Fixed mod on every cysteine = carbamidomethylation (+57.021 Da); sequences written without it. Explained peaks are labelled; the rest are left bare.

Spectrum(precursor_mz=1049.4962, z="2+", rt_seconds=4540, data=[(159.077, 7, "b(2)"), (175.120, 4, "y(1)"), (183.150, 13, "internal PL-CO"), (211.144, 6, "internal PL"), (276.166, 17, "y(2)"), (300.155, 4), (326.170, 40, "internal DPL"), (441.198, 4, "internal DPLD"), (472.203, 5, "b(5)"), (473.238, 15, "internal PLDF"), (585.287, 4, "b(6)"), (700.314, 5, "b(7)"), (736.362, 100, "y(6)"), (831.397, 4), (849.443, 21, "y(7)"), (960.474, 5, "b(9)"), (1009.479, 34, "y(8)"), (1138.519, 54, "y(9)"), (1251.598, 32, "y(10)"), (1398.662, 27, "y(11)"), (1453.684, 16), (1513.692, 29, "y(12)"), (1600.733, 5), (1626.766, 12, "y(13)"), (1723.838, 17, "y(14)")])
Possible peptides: {"ASTDPLDFIECIPFSETR": "99%"}
Modified residues: only the fixed ones
Theoretical neutral mass: 2096.9725 Da
Bond coverage: 12 of 17
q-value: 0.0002
Observed mass: 2096.978 Da
Termini: one end was not made by the enzyme

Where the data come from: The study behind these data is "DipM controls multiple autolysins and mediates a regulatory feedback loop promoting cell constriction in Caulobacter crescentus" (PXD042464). The sample is from Caulobacter vibrioides. Conditions of this sample: strain: NA1000 derivative; material: cells; extract: anti-FLAG co-immunoprecipitation after formaldehyde crosslinking. Proteins were proteolysed with trypsin. Mass spectrometer: Q Exactive Plus. Fragmentation method: HCD.